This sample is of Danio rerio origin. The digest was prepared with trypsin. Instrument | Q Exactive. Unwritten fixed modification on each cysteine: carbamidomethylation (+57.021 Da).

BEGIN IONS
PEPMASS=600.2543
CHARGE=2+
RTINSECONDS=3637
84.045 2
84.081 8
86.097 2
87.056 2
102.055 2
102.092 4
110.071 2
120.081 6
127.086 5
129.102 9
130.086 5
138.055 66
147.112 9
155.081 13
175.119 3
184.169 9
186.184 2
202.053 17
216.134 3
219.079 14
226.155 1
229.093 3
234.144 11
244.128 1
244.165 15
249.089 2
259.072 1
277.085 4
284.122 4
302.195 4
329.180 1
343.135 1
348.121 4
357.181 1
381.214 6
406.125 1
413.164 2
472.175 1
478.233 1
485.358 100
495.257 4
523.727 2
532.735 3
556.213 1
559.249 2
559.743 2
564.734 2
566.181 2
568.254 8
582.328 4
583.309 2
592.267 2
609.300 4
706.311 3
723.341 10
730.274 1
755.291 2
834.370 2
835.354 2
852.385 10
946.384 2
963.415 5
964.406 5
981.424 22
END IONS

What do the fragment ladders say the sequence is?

The precursor has m/z 600.2543 and charge 2+, which gives a neutral mass of 1198.494 Da.

y ladder from the C-terminus, baseline water + proton = 19.018:
y1 147.112: +128.094 = K
y2 234.144: +87.032 = S
y3 381.214: +147.070 = F
y4 495.257: +114.043 = N
y5 609.300: +114.043 = N
y6 723.341: +114.041 = N
y7 852.385: +129.044 = E
y8 981.424: +129.039 = E
From the last y ion to the intact peptide (MH+): 218.08 = possibly A + M(+15.99), or M + S

The b ions, taken from the N-terminus, build up from a proton (1.007):
b2 219.079: +218.072 = possibly A + M(+15.99), or M + S
b3 348.121: +129.042 = E

Combined: <gap 218.072>EENNNFSK. These steps give only the mass of each gap.

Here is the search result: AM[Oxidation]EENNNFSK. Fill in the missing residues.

AM[Oxidation] accounts for the 218.072 gap (calc. 218.073).
The peptide's calculated mass is 1198.492 Da.

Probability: 99%
Peak labels: imm(E-18) 84.045, imm(K-17) 84.081, imm(N) 87.056, imm(E) 102.055, imm(F) 120.081, y1-18 129.102, y1-17 130.086, y1 147.112, b2-64 155.081, y2-18 216.134, b2 219.079, y2 234.144, b3-64 284.122, internal-NNN 343.135, b3 348.121, y3 381.214, internal-M[Oxidation]EE 406.125, b4-64 413.164, internal-ENNN 472.175, y4-17 478.233, y4 495.257, y9-64(2+) 532.735, y9(2+) 564.734, p-64(2+) 568.254, y5-17 592.267, y5 609.300, y6-17 706.311, y6 723.341, b7-64 755.291, y7-18 834.370, y7-17 835.354, y7 852.385, y8-18 963.415, y8-17 964.406, y8 981.424